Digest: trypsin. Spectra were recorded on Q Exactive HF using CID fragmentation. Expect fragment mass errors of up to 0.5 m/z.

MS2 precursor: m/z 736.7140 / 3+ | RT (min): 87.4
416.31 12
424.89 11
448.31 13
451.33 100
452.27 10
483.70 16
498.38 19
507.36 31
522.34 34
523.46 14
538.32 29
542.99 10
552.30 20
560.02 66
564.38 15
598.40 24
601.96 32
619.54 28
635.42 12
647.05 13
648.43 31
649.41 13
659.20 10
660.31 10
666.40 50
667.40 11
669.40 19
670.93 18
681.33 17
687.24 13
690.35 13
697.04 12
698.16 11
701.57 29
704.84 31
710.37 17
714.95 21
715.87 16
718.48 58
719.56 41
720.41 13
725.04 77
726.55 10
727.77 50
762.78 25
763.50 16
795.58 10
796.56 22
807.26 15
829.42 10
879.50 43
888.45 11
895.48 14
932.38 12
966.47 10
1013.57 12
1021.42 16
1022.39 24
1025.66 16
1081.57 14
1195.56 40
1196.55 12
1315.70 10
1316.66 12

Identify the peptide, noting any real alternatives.
1. [+304.2071]-LC[+57.0215]AM[+15.9949]VADNPSYNTK[+304.2071] (very high)

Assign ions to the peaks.
y1 451.33
y1 iso1 452.27
y6++ 507.36
y2 552.30
y7++ 564.38
b8++ 598.40
b9++ 647.05
y3-H2O or y9-H2O++ 648.43
y3 666.40
y3 iso1 667.40
b10-H2O++ 681.33
b10++ 690.35
y4 829.42
b13++ 879.50
b5 895.48
b6 966.47
y6 1013.57
b7 1081.57
b8 1195.56
b8 iso1 1196.55

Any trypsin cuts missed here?
No.

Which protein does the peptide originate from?
DNA ligase 3 (LIG3, P49916), residues 269 to 282.